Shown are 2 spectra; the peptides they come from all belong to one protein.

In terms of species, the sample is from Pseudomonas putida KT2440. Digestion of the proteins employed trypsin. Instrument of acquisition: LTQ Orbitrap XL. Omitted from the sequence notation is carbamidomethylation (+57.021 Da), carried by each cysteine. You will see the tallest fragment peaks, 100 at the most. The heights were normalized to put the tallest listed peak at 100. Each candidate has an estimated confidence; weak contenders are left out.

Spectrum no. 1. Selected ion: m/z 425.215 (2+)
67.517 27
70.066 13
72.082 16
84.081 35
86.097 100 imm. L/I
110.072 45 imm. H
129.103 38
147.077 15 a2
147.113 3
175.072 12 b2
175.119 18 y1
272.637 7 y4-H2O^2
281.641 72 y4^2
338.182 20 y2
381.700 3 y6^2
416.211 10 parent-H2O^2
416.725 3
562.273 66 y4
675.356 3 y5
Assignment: SSIHSYR
Estimated confidence: 0.98

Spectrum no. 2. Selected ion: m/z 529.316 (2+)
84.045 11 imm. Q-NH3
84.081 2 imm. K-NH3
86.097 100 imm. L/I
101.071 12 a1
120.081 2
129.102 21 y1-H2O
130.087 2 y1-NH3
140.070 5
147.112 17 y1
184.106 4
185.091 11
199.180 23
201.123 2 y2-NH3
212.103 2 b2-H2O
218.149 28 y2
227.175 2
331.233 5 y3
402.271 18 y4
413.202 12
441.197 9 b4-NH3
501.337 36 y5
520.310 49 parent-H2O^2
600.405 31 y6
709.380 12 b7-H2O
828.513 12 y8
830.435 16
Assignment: QTDLVVALAK
Estimated confidence: 0.99

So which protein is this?
2-dehydro-3-deoxyphosphooctonate aldolase 2 (kdsA2, Q88LX0).

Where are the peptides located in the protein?
SSIHSYR (61-67), QTDLVVALAK (118-127).

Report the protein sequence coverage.
6% of the sequence (17 out of 280 residues).